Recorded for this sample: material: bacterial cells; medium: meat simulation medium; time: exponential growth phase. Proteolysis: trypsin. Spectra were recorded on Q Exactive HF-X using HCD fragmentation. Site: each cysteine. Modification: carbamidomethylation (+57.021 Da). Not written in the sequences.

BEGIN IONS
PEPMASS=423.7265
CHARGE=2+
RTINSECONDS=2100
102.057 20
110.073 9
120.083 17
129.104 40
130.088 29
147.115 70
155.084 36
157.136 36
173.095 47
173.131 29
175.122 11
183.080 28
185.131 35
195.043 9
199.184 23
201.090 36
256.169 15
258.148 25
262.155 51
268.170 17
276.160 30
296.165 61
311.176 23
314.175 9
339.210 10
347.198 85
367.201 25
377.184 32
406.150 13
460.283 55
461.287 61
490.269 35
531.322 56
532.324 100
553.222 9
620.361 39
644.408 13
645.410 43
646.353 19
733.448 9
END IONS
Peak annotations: 175.122 -> y1 +R, 262.155 -> y2 +S, 377.184 -> y3 +D, 490.269 -> y4 +L, 102.057 -> a1
Candidate: EGGLLDSR
Estimated confidence: 90%
Modified residues: none; Monoisotopic mass: 845.4243 Da; Intensity explained: 11%; Cleavages seen: 4 of 7; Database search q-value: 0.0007; Protein match: histidine kinase (BTBSAS_70073, A0A1D2LG12); Location: 75-82; Protein's organism: Brochothrix thermosphacta; Measured neutral mass: 845.438 Da; Residues the ladder does not order: E1-L4